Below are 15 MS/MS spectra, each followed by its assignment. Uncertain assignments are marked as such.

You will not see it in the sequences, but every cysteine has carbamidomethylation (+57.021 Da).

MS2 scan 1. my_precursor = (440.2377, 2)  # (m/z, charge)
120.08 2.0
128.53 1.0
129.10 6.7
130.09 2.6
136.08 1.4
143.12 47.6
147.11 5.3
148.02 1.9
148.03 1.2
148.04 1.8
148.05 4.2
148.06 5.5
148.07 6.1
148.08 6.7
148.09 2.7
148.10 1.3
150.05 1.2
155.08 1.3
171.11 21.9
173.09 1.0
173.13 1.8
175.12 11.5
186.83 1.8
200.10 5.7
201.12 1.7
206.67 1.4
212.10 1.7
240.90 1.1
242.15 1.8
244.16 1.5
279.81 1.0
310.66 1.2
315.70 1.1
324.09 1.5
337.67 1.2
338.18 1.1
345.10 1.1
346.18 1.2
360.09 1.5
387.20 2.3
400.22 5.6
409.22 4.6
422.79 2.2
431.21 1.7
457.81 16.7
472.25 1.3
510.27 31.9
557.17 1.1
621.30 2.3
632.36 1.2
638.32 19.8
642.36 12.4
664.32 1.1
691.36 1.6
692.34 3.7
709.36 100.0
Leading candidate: AVAQTAYR
Match confidence: 0.99
Fragment annotation:
  709.36 y6
  143.12 a2
  510.27 y4
  171.11 b2
  638.32 y5
  175.12 y1
  200.10 internal AQ
  400.22 internal VAQT
  409.22 y3
  692.34 y6-NH3
  621.30 y5-NH3
  242.15 b3
  691.36 y6-H2O
  136.08 Y immonium
  155.08 internal TA-H2O
  346.18 y6-H2O(2+)
  310.66 y5-H2O(2+)
  338.18 y2
  173.09 internal TA

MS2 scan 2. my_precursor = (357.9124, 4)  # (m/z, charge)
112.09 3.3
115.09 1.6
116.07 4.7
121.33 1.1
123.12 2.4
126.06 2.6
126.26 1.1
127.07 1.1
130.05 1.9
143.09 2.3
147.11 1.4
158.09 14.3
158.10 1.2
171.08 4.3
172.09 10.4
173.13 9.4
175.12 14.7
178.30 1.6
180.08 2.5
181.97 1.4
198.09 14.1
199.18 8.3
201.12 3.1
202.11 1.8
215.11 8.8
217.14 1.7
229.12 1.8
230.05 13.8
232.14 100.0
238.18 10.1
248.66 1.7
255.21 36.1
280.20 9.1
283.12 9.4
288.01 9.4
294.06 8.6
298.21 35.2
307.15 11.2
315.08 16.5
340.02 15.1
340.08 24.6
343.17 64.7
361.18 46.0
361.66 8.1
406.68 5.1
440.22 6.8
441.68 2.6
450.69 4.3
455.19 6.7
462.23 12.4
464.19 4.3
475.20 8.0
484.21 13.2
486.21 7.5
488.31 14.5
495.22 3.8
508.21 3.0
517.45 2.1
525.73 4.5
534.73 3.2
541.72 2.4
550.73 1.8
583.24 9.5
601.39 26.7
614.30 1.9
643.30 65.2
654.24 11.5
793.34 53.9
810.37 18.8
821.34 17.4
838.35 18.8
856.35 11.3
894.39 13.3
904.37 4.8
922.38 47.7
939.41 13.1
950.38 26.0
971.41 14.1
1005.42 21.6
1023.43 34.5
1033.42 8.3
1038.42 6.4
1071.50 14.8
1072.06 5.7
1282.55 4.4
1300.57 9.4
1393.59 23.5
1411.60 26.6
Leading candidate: no reliable match

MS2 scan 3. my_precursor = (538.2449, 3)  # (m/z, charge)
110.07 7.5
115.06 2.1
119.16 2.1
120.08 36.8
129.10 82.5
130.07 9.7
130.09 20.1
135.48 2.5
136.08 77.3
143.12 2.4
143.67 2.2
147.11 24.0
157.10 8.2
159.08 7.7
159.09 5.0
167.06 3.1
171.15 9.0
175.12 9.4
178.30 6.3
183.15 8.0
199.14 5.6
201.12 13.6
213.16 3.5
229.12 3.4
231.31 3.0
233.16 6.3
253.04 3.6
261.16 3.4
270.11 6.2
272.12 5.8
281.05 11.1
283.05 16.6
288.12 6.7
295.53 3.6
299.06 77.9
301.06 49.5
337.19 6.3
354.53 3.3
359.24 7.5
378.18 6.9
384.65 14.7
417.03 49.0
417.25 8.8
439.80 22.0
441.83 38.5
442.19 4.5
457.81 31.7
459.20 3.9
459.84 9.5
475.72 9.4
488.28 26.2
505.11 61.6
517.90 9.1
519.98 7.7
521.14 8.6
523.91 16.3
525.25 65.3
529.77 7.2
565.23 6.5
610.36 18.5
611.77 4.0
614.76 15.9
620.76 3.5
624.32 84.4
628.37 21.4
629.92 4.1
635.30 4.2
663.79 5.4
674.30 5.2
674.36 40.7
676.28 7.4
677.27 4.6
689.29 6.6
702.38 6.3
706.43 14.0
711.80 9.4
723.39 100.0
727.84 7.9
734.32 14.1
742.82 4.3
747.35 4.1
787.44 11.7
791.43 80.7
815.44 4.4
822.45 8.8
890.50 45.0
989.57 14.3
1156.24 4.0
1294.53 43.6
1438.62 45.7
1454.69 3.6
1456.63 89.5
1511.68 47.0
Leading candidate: GVDIVMDPLGGSDTAK and a calcium ion in place of two protons (+37.947 Da), position not fixed by the fragments
Match confidence: 0.40
Fragment annotation:
  1456.63 y14
  129.10 a2
  1438.62 y14-H2O
  1294.53 b13
  147.11 y1
  130.09 y1-NH3
  614.76 y12(2+)
  201.12 y2-NH3
  157.10 b2
  288.12 internal DTA
  565.23 y11(2+)
  270.11 internal DTA-H2O
  272.12 b3
  635.30 y7

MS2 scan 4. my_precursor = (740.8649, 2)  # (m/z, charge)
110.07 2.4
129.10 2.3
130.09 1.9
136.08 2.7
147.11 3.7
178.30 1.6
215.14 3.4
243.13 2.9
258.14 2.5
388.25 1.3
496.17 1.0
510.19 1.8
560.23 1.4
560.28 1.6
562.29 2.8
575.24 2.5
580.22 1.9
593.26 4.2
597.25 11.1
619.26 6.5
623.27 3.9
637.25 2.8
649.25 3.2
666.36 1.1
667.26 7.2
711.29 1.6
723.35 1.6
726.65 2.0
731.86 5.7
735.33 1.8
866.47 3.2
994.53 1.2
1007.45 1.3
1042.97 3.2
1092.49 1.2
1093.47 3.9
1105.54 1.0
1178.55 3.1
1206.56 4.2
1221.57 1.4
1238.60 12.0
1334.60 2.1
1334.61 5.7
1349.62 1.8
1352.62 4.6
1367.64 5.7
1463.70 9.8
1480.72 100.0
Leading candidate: not identified

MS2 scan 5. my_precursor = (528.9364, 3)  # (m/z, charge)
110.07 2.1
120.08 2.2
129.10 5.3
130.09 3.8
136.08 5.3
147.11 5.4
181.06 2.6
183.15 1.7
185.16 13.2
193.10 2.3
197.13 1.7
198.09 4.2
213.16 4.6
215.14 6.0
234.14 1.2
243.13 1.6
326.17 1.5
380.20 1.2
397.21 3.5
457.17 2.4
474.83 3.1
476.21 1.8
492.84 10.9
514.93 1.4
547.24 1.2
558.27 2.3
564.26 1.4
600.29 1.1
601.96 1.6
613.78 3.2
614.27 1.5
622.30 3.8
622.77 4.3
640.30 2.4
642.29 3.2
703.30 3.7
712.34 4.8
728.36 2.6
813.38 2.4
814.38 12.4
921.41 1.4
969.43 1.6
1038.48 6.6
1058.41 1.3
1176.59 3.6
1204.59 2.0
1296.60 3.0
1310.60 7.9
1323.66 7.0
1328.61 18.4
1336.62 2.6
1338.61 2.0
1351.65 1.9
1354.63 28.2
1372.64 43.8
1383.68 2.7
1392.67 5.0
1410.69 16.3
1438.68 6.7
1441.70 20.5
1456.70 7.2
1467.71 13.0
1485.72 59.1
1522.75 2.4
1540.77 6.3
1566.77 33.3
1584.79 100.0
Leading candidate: none found

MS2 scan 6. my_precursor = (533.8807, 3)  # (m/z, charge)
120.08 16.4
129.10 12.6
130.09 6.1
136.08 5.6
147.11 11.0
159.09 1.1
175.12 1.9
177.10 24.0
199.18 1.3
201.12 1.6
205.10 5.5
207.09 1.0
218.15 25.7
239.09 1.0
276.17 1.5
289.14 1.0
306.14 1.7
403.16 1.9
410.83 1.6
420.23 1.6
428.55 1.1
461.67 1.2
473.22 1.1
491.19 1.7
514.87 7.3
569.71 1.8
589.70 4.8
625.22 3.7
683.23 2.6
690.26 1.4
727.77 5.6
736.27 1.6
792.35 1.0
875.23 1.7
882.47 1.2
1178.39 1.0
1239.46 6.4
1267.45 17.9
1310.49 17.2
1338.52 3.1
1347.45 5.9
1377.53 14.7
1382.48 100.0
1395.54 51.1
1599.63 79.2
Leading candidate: GFGFVDFNSEEDAK with a calcium ion in place of two protons (+37.947 Da) (unlocalised)
Match confidence: 0.40
Fragment annotation:
  1382.48 b12
  1599.63 parent
  1395.54 y12
  218.15 y2
  177.10 a2
  1267.45 b11
  120.08 F immonium
  1377.53 y12-H2O
  129.10 y1-H2O
  147.11 y1
  514.87 y13(3+)
  1239.46 a11
  130.09 y1-NH3
  205.10 b2
  1338.52 y11
  201.12 y2-NH3

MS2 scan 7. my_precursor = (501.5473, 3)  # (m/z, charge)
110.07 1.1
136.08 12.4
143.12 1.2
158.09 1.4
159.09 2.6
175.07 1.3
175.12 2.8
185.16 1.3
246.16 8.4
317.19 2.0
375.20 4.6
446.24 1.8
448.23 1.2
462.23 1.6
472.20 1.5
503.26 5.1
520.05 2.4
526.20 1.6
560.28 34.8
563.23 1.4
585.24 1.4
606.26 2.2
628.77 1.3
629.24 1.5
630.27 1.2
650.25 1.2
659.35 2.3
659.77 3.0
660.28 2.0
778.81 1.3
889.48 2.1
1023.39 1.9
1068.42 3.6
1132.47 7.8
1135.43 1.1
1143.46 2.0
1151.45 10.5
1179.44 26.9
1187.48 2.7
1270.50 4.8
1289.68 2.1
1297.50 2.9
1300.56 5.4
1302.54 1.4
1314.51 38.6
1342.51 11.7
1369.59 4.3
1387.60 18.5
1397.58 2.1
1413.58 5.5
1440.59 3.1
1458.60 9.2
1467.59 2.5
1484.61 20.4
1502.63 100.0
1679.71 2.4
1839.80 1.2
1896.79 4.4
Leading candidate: DSLENTLTESEAR with a calcium ion in place of two protons (+37.947 Da); the site is not settled
Match confidence: 0.40
Fragment annotation:
  1502.63 parent
  1387.60 y12
  246.16 y2
  1300.56 y11
  375.20 y3
  1369.59 y12-H2O
  175.12 y1
  1187.48 y10
  660.28 b6
  1023.39 b9-H2O
  462.23 y4
  585.24 y10-H2O(2+)
  158.09 y1-NH3
  175.07 a2

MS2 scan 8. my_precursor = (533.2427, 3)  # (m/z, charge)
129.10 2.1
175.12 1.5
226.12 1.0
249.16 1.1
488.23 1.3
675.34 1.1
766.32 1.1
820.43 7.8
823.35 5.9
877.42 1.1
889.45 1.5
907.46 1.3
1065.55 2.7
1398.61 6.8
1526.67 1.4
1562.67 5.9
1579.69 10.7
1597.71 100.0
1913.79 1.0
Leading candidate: AQLEQSVEENKER with a calcium ion in place of two protons (+37.947 Da); the site is not settled
Match confidence: 0.40
Fragment annotation:
  1597.71 parent
  1398.61 y11
  175.12 y1
  1526.67 y12
  675.34 y5

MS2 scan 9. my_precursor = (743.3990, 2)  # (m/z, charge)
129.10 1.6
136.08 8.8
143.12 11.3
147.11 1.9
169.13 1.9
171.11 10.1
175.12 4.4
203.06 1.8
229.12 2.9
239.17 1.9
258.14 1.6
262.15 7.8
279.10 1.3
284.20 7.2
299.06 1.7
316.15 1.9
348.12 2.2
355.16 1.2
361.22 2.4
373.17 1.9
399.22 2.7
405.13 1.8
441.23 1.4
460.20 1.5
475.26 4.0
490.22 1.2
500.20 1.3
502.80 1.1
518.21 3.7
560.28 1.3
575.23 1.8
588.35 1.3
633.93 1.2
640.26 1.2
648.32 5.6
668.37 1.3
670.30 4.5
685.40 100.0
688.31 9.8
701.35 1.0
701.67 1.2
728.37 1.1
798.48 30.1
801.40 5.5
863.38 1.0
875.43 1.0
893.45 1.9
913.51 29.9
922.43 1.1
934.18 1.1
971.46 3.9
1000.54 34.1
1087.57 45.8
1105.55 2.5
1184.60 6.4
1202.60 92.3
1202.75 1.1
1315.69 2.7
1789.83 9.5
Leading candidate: unidentified

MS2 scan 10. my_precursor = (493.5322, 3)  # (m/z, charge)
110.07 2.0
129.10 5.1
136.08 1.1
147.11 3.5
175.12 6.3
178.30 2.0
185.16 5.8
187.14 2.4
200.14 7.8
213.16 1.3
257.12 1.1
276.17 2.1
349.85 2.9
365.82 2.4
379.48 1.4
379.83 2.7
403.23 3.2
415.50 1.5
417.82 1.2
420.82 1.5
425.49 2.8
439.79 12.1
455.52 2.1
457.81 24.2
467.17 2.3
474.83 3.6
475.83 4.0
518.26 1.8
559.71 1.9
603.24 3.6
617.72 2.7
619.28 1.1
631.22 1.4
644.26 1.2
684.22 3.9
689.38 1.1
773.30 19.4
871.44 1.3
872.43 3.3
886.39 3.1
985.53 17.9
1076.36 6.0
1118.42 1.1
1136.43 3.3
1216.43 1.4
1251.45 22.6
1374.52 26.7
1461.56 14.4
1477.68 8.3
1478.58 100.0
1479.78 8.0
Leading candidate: NIDEHANEDVER, carrying a calcium ion in place of two protons (+37.947 Da) at an undetermined site
Match confidence: 0.40
Fragment annotation:
  1478.58 parent
  1251.45 y10
  200.14 a2
  175.12 y1
  1076.36 b9
  1136.43 y9
  403.23 y3
  617.72 y10-NH3(2+)
  455.52 y11(3+)
  110.07 H immonium
  559.71 y9-H2O(2+)
  518.26 y4
  379.48 y9(3+)
  417.82 y10(3+)
  1118.42 y9-H2O

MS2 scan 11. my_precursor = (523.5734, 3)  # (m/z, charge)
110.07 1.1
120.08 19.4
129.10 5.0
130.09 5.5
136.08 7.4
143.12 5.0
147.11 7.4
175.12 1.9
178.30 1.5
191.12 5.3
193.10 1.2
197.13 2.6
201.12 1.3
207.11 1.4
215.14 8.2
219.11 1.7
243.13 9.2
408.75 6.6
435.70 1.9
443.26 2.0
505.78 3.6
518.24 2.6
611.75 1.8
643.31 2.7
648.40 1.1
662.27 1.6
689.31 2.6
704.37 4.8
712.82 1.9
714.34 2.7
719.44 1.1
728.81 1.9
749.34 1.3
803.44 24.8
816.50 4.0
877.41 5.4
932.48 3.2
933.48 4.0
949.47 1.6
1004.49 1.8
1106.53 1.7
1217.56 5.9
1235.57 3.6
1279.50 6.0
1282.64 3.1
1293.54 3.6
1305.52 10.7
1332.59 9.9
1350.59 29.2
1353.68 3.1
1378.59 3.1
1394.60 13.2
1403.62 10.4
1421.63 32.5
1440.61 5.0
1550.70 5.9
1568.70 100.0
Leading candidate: no confident match

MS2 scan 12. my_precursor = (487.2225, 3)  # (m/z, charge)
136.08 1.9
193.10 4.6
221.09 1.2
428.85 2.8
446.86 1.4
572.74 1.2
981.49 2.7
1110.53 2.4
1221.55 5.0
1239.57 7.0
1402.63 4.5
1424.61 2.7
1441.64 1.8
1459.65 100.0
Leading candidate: GYEEWLLNEIR + a calcium ion in place of two protons (+37.947 Da) (site open)
Match confidence: 0.40
Fragment annotation:
  1459.65 parent
  1239.57 y9
  1221.55 y9-H2O
  193.10 a2
  1402.63 y10
  981.49 y7
  1110.53 y8
  136.08 Y immonium
  221.09 b2

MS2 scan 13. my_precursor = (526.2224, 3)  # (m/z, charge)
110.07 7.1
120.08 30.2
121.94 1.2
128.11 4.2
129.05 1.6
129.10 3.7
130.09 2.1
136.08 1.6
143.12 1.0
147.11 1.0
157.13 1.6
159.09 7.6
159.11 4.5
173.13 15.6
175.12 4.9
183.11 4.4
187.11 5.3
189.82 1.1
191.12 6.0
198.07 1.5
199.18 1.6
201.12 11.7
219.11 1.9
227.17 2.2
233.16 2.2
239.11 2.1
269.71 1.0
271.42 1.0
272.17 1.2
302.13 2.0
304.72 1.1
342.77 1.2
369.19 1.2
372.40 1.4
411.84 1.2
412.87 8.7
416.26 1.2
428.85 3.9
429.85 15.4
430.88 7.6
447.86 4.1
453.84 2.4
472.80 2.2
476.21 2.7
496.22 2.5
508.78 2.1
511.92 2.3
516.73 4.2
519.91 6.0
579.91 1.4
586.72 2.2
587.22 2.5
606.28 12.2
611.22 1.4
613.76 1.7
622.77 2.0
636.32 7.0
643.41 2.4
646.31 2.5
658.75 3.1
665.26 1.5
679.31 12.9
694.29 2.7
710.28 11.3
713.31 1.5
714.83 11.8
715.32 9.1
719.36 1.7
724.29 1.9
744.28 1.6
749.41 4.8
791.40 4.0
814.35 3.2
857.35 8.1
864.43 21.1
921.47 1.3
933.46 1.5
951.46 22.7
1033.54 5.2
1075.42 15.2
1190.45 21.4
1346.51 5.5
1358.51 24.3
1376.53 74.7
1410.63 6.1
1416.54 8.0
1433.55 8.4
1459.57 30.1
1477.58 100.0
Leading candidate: no reliable match

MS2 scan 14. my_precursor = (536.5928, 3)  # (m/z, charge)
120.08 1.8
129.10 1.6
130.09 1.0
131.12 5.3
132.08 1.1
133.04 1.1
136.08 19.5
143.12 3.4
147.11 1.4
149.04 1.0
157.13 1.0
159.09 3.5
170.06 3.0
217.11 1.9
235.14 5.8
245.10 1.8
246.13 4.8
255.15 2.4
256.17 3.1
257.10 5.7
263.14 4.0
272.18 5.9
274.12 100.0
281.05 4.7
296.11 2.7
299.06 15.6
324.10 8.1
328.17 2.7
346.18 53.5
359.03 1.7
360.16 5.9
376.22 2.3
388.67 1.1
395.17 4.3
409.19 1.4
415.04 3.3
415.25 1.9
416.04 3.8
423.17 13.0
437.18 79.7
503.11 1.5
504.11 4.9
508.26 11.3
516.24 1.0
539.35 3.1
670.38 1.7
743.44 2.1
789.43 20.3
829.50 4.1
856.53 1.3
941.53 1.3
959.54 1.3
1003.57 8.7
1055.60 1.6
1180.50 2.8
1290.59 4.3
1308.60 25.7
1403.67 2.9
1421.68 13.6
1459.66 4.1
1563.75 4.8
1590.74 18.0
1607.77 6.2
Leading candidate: WIGSETDLEPPVVK with a calcium ion in place of two protons (+37.947 Da) (unlocalised)
Match confidence: 0.40
Fragment annotation:
  1308.60 y12
  1421.68 y13
  1607.77 parent
  272.18 a2
  1290.59 y12-H2O
  159.09 W immonium
  539.35 y5
  1403.67 y13-H2O
  129.10 y1-H2O
  147.11 y1
  130.09 y1-NH3

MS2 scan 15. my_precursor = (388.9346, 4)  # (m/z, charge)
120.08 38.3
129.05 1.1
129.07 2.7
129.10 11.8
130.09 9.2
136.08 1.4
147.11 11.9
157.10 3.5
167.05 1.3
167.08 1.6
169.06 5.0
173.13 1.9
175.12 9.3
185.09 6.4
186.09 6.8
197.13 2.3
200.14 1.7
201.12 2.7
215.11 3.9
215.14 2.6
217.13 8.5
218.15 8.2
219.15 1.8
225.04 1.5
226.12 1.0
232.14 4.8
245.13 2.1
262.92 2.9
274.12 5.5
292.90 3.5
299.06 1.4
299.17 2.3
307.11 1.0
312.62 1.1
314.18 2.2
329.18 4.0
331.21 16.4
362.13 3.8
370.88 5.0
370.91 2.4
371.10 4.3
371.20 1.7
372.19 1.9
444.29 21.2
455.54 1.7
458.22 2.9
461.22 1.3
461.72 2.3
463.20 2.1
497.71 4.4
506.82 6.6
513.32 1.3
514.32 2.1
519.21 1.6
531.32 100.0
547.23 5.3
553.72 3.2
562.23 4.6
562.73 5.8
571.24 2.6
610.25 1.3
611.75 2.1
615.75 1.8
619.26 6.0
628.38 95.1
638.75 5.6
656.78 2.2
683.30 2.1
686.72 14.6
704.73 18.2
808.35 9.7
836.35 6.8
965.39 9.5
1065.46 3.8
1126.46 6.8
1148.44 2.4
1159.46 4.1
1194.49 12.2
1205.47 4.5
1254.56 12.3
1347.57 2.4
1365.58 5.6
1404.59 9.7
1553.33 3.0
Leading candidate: IGQLEEQLEQEAK plus a calcium ion in place of two protons (+37.947 Da), site not determined
Match confidence: 0.40
Fragment annotation:
  1254.56 y10
  147.11 y1
  129.10 y1-H2O
  808.35 a7
  130.09 y1-NH3
  218.15 y2
  836.35 b7
  562.73 y9-NH3(2+)
  1365.58 y11-NH3
  562.23 y9-H2O(2+)
  329.18 y3-H2O
  458.22 y4-NH3
  201.12 y2-NH3
  571.24 y9(2+)
  299.17 b3
  683.30 y11-NH3(2+)
  200.14 y2-H2O

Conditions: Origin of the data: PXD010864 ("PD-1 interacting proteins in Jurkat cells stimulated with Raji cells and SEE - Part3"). Source species: Homo sapiens. The sample was digested using trypsin. MS used: Orbitrap Fusion Lumos. Multiply charged fragments may be listed at their singly charged m/z, since the data were charge-deconvoluted.